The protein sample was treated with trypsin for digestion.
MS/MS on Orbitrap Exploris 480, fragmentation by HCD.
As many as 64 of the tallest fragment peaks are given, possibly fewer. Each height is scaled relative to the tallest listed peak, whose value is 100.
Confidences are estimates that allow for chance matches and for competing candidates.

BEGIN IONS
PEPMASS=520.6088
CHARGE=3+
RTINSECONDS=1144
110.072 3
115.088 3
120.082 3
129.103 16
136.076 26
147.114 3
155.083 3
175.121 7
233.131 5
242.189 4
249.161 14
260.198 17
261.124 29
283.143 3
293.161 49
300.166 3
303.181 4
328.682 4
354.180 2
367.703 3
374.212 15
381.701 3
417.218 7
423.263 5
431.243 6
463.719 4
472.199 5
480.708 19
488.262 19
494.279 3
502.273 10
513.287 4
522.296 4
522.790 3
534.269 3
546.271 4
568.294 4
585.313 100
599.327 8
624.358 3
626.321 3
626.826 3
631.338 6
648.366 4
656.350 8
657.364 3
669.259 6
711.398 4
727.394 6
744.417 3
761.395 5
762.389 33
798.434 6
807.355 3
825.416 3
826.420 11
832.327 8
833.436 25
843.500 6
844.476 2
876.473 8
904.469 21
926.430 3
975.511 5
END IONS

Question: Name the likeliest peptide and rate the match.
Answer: KIEMPYAAAPGQAGR
Est. probability: 0.99

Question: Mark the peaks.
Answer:
136.08	imm Y
155.08	int(PG)
175.12	y1+
233.13	int(PY-CO)
242.19	b2+
261.12	int(PY)
283.14	int(PGQ)
293.16	y6++
300.17	b5++
303.18	y3+
328.68	y7++
354.18	int(APGQ)
381.70	b6++
417.22	b7++
431.24	y4+
488.26	y5+
502.27	b4+
568.29	y6-NH3+
585.31	y6+
599.33	b5+
656.35	y7+
727.39	y8+
762.39	b6+
798.43	y9+
833.44	b7+
876.47	a8+
904.47	b8+
975.51	b9+

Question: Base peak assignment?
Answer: The ion y6+ gives the peak at m/z 585.313; it corresponds to the last 6 residues (PGQAGR), charge 1+.

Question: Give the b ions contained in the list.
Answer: b2, b4, b5, b6, b7, b8 and b9.

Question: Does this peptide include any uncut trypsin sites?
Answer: 1 missed: after K1.

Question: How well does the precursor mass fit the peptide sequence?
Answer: Computed m/z 520.6048, giving +7.7 ppm error.